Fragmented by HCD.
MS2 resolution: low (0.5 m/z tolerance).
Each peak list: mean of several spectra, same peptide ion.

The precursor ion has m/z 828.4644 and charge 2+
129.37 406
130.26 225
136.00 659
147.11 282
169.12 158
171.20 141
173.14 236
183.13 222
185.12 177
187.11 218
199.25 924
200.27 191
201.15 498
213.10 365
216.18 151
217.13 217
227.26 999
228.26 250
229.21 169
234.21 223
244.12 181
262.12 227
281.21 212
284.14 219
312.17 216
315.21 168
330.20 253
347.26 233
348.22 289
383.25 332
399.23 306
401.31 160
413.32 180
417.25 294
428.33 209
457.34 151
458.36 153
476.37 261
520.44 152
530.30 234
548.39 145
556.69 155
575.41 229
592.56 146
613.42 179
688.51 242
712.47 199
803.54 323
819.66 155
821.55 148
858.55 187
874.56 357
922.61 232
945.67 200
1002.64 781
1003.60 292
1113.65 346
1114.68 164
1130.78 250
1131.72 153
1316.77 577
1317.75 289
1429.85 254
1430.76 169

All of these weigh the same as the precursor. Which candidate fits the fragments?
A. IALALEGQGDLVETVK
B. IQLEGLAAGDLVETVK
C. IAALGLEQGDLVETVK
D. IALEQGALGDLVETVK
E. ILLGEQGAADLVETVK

Choose E, ILLGEQGAADLVETVK.

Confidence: 99%
Fragment ions: y1+ = 147.11, y3+ = 347.26, y4+ = 476.37, y5+ = 575.41, y6+ = 688.51, y7+ = 803.54, y8+ = 874.56, y9+ = 945.67, y10+ = 1002.64, y11+ = 1130.78, y13+ = 1316.77, y14+ = 1429.85, b2+ = 227.26, y3-NH3+ = 330.20, y4-H2O+ = 458.36, y11-NH3+ = 1113.65, a2+ = 199.25, parent-H2O++ = 819.66, y10+ M+1 = 1003.60, y11-NH3+ M+1 = 1114.68, y11+ M+1 = 1131.72, y13+ M+1 = 1317.75, y14+ M+1 = 1430.76